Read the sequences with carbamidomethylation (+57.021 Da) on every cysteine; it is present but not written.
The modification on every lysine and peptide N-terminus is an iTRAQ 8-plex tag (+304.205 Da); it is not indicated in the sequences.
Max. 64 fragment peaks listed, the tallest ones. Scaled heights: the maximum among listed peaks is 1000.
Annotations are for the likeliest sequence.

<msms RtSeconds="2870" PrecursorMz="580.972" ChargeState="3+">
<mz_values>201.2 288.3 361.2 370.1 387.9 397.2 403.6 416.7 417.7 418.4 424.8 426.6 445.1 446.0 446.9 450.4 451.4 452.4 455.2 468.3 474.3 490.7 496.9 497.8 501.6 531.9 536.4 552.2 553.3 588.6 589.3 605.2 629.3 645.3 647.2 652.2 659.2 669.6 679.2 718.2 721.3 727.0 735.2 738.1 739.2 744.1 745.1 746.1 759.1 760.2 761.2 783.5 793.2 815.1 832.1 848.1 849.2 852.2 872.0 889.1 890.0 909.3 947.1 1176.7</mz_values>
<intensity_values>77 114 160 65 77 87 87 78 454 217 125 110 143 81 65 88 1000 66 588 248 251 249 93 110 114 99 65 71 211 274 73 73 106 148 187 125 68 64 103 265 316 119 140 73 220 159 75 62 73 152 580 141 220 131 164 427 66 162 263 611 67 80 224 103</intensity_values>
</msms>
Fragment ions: 889.1 is y8; 455.2 is b6^2+; 761.2 is y6; 721.3 is b4-18; 718.2 is b11-18^2+; 490.7 is b7^2+; 739.2 is b4; 553.3 is a2; 647.2 is y5; 832.1 is y7; 852.2 is b5; 744.1 is y6-17; 445.1 is y8^2+; 652.2 is b3; 727.0 is b11^2+; 501.6 is y9^2+; 531.9 is y4; 909.3 is b6; 416.7 is y7^2+; 745.1 is y6-17 M+1; 605.2 is b9^2+; 890.0 is y8 M+1; 370.1 is b4^2+; 669.6 is b10^2+
Candidate peptides:
1) LYASLGANDEDIR [99%]
Explained intensity: 43% | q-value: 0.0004 | Observed mass: 1739.894 Da | Order not fixed by the main ion series: L1-A3, I12-R13

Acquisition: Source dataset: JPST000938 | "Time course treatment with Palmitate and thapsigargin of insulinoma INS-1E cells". Source species: Rattus rattus. Experimental condition: material: INS-1E insulinoma cells; strain: INS-1E. Digestion protease: trypsin. MS/MS on LTQ Orbitrap Velos, fragmentation by CID. Expect fragment mass errors of up to 0.5 m/z.